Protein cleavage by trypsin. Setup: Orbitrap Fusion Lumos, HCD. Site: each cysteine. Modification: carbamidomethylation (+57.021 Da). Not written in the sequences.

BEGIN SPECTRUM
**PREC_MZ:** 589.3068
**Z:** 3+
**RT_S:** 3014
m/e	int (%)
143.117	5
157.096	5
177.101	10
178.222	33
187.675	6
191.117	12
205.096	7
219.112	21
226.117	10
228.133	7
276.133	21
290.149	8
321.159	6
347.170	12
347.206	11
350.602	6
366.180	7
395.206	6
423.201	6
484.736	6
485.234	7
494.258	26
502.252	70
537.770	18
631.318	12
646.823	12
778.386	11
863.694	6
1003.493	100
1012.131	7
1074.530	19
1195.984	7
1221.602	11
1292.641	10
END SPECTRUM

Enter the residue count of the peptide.
Residues: 16.

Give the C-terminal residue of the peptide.
It is lysine (K).

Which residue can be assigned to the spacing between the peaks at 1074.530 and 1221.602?
The gap equals 147.072 and corresponds to phenylalanine (F), which has a residue mass of 147.068.

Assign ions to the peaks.
157.10 [b2], 177.10 [int. GF-CO], 191.12 [int. FA-CO], 205.10 [int. GF], 219.11 [int. FA], 226.12 [int. PQ], 228.13 [int. GIG], 276.13 [int. QF], 290.15 [int. AFA], 366.18 [int. FAF], 423.20 [int. GFAF], 494.26 [y4], 502.25 [y8++], 537.77 [y9++], 631.32 [y5], 646.82 [y11++], 778.39 [y6], 1003.49 [y8], 1074.53 [y9], 1221.60 [y10], 1292.64 [y11]

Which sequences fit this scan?
VGIGFAFAPQFHPSYK - 99%

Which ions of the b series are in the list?
b2.